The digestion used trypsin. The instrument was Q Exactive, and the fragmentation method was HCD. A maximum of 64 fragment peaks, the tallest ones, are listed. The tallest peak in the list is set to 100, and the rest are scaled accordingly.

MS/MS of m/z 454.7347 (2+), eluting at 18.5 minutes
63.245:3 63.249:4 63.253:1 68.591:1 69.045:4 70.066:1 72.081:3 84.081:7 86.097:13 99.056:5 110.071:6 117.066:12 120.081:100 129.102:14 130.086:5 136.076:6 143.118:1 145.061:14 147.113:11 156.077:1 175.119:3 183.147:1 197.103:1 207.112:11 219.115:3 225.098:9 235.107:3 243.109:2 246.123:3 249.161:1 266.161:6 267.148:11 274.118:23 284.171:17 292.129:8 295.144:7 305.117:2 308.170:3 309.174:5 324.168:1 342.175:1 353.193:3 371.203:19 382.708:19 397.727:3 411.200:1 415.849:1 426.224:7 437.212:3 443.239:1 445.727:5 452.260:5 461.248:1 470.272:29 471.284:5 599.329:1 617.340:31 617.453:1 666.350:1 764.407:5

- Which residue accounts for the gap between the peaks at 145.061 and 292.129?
  Gap of 147.068 observed, consistent with residue mass 147.068 for phenylalanine (F).

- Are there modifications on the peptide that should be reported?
  None.

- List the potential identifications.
  GSFFVSHK (confidence 99%)

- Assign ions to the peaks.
  Imm-F = 120.081, y5+ = 617.340, y4+ = 470.272, b3-H2O+ = 274.118, y6++ = 382.708, y3+ = 371.203, y2+ = 284.171, y1-H2O+ = 129.102, b2+ = 145.061, a2+ = 117.066, y2-NH3+ = 267.148, y1+ = 147.113, int SF-CO = 207.112, int SH = 225.098, b3+ = 292.129, y7++ = 426.224, int FF = 295.144, Imm-K-NH3 = 84.081, Imm-H = 110.071, y2-H2O+ = 266.161, y6+ = 764.407, y5++ = 309.174, precursor-H2O++ = 445.727, y1-NH3+ = 130.086, y4-H2O+ = 452.260, y3-H2O+ = 353.193, Imm-V = 72.081, int SF = 235.107, int VSH = 324.168, y5-H2O+ = 599.329, int SH-CO = 197.103